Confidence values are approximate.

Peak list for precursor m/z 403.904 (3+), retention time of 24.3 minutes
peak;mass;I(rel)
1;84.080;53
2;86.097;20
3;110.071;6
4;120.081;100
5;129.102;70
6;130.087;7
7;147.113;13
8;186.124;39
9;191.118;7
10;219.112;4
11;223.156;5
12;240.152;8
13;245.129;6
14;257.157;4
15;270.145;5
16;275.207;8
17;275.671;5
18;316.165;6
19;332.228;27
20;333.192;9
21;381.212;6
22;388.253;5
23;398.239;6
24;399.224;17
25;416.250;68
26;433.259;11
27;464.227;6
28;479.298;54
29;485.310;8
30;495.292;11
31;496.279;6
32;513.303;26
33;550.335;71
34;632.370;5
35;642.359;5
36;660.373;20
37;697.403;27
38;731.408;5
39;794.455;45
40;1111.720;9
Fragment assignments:
- 147.113: y1 +K
- 275.207: y2 +K
- 332.228: y3 +G
- 479.298: y4 +F
- 240.152: y4^2
- 550.335: y5 +A
- 275.671: y5^2
- 697.403: y6 +F
- 794.455: y7 +P
- 416.250: b4
- 513.303: b5 +P
- 257.157: b5^2
- 660.373: b6 +F
- 731.408: b7 +A
- 129.102: y1-H2O
- 130.087: y1-NH3
- 398.239: b4-H2O
- 399.224: b4-NH3
- 495.292: b5-H2O
- 496.279: b5-NH3
- 642.359: b6-H2O
- 388.253: a4
- 485.310: a5
- 186.124: GK internal
- 191.118: FA-CO internal
- 219.112: FA internal
- 245.129: PF internal
- 316.165: PFA internal
- 333.192: FGK internal
- 84.080: immonium K-NH3
- 86.097: immonium L/I
- 120.081: immonium F
Shortlist:
1. KSSLPFAFGKK [firm, 99%]
Modifications: none
Formula: C58H92N14O14
Monoisotopic mass: 1208.6917 Da
Explained intensity: 93%
Cleavages seen: 7 of 10
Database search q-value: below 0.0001
Protein's organism: Sordaria macrospora
Order not fixed by the main ion series: K1-L4

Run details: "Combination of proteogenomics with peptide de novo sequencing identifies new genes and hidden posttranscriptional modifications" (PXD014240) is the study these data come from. In terms of species, the sample is from Sordaria macrospora. The proteins underwent trypsin digestion.